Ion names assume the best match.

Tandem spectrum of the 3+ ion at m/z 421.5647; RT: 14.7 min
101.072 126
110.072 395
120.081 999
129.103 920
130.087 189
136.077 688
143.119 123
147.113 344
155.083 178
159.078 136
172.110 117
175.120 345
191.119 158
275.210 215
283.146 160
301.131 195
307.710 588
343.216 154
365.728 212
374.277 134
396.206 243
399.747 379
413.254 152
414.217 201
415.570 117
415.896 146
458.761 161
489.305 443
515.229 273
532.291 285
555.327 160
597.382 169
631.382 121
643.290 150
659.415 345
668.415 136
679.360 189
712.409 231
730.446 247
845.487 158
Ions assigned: 101.07 a1, 120.08 Imm-F, 129.10 y1-18, 130.09 y1-17, 147.11 y1, 172.11 a2, 275.21 y2, 365.73 y7^2, 374.28 y3, 458.76 y9^2, 489.31 y4, 515.23 b5-18, 532.29 y10^2, 643.29 b7-18, 659.42 y6, 730.45 y7, 845.49 y8
Match: QAFADAGLDVKK
Match confidence: 0.99
Other candidates: none close
Formula: C56H91N15O18; Theoretical neutral mass: 1261.6667 Da; Precursor mass error: +4.4 ppm; Explained intensity: 50%; Backbone bonds with an ion: 9 of 11; Species: Acididesulfobacillus acetoxydans; Neutral mass: 1261.672 Da; Residues the ladder does not order: Q1-A2, G7-L8

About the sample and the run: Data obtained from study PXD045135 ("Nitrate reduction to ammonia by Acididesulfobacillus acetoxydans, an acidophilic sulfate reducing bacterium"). The specimen is from Acididesulfobacillus acetoxydans. Sample conditions: strain: DSM 29876; material: cells; medium: anoxic basal medium with glycerol and yeast extract; time: mid-exponential phase; treatment: sulfate as electron acceptor (20 mM sulfate). Proteolysis was carried out with trypsin. Fragmentation was carried out by HCD, with Orbitrap Exploris 480 as the instrument.